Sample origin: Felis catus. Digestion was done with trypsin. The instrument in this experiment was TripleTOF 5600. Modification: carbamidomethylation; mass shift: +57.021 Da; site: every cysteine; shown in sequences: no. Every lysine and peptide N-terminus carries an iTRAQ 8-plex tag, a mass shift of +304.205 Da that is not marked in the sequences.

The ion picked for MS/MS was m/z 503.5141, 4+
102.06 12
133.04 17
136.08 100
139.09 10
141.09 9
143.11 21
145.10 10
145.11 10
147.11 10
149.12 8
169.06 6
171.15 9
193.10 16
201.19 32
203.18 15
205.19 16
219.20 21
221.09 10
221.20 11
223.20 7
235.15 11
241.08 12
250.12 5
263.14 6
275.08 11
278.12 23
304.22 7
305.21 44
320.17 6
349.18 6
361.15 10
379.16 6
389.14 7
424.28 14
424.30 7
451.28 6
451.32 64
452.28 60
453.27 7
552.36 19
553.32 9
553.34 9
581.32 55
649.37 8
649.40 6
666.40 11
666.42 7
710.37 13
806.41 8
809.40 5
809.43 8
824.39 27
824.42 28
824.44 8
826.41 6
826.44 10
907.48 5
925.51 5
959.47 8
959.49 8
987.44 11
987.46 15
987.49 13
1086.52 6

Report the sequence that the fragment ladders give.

Precursor record: m/z 503.5141 | charge 4+ | neutral mass 2010.027 Da.

y ladder, starting at 19.018 for water plus a proton, read from the C-terminus:
y1 451.32: +432.30 = K(+304.21)
y2 552.36: +101.04 = T
y3 666.42: +114.06 = N
y4 826.44: +160.02 = C(+57.02)
y5 925.51: +99.07 = V
Last y ion to MH+: 1085.52 = an unread stretch

b ions in order from the N-terminus, measured from a proton (1.007):
b1 452.28: +451.27 = F with the terminal +304.21
b2 581.32: +129.04 = E
b3 710.37: +129.05 = E
b? 824.42: +114.05 = maybe N, or G + G

From b 824.42, y 925.51 and the neutral mass: 262.11 = perhaps D + F, or V + Y (order unknown)

From these steps alone: FEE(114.05 Da)(262.11 Da)VCNTK.

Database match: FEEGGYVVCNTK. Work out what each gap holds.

114.05: GG, 114.043 by calculation
262.11: YV, 262.132 by calculation
The whole peptide comes to 2010.034 Da, against 2010.027 measured.

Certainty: very strong
Peak annotations:
451.32,y1
552.36,y2
666.42,y3
826.44,y4
925.51,y5
452.28,b1
581.32,b2
710.37,b3
824.42,b5
987.46,b6
809.43,y4-NH3
907.48,y5-H2O
806.41,b5-H2O
424.28,a1
553.32,a2
193.10,int(GY-CO)
221.09,int(GY)
235.15,int(YV-CO)
263.14,int(YV)
275.08,int(CN)
278.12,int(GGY)
102.06,imm. E
133.04,imm. C(cam)
136.08,imm. Y
305.21,cleaved tag